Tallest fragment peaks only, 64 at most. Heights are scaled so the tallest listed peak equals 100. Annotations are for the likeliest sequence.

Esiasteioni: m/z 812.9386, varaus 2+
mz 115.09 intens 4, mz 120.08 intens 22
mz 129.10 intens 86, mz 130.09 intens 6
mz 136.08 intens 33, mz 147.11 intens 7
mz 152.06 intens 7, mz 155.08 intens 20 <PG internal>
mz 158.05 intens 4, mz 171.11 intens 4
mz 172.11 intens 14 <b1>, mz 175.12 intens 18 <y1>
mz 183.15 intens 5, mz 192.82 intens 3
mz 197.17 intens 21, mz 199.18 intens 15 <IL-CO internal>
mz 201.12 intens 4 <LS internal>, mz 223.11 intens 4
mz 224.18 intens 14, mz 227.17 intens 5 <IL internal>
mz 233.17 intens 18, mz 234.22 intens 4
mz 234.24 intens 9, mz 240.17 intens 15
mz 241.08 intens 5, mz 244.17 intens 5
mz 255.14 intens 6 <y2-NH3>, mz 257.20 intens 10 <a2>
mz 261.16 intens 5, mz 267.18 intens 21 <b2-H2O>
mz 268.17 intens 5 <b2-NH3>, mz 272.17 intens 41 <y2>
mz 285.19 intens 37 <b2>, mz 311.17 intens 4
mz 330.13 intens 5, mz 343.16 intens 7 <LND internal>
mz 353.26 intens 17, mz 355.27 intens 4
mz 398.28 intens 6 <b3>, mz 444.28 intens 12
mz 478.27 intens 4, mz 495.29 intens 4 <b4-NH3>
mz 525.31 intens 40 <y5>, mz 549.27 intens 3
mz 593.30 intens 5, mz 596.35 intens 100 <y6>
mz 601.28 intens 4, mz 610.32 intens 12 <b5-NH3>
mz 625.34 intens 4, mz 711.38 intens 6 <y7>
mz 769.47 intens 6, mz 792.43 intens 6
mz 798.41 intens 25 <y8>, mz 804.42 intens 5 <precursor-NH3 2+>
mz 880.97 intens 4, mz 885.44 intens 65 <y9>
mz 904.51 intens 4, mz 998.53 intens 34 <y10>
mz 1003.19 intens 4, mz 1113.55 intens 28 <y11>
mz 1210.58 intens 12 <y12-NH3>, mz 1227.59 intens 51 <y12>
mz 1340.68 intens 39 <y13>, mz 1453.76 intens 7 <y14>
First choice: (carb)-KILNDLSSDAPGVPR - confident, 99%
Modifications: carbamylation on the N-terminus; Formula: C69H117N21O24; Theoretical neutral mass: 1623.8580 Da; Precursor mass error: +2.8 ppm; Taxon: Homo sapiens; Order not shown by the fragments: P11-V13

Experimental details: Source species: Homo sapiens. Sample conditions: material: lung tissue; clinical group: lung squamous cell carcinoma tumor; method: label-free LC-MS/MS, Q Exactive, basic reversed-phase fractionation; fraction: bRPLC fraction 04. Digestion: trypsin. Ions fragmented via HCD.